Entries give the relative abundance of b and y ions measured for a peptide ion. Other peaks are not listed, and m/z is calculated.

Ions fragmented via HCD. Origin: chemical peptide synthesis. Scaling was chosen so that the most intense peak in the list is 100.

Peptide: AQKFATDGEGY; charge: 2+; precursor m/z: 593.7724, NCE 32
182.081 100 y1
200.103 30 b2
239.103 96 y2
328.198 6 b3
368.145 2 y3
381.693 1 b7 2+
410.203 1 b8 2+
475.266 21 b4
540.194 2 y5
546.303 16 b5
641.241 6 y6
647.351 7 b6
712.278 2 y7
762.378 7 b7
819.400 6 b8
948.442 10 b9
987.442 25 y9
1005.464 7 b10

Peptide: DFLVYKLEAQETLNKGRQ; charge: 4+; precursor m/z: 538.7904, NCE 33
147.076 100 y1
263.103 54 b2
358.214 4 y6 2+
360.199 15 y3
376.187 13 b3
408.738 12 y7 2+
440.252 6 b7 2+
473.259 8 y8 2+
475.255 4 b4
488.294 11 y4
505.614 26 y13 3+
537.289 8 y9 2+
559.969 56 y14 3+
572.807 24 y10 2+
592.992 47 y15 3+
602.337 26 y5
630.686 69 y16 3+
637.328 35 y11 2+
693.870 86 y12 2+
715.421 13 y6
757.918 45 y13 2+
816.469 14 y7
839.450 39 y14 2+
945.511 10 y8
945.526 10 y16 2+

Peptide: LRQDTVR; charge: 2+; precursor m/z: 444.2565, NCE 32
175.119 100 y1
270.192 7 b2
375.235 65 y3
387.714 9 y6 2+
490.262 10 y4
513.278 74 b4
614.326 50 b5
618.321 57 y5
713.394 26 b6

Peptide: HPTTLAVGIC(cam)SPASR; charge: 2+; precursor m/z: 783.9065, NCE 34
175.119 18 y1
235.119 100 b2
336.167 2 b3
430.241 3 y4
517.273 3 y5
621.336 3 b6
677.304 7 y6
790.388 6 y7
847.409 25 y8
946.477 15 y9
1017.515 19 y10
1130.599 10 y11
1231.646 14 y12
1332.694 19 y13
1429.747 13 y14

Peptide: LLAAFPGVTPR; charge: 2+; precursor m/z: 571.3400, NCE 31
175.119 3 y1
227.175 30 b2
272.172 2 y2
298.213 22 b3
313.685 14 y6 2+
369.250 8 b4
387.219 6 y7 2+
529.309 3 y5
626.362 100 y6
773.430 26 y7
844.468 27 y8
915.505 66 y9
1028.589 3 y10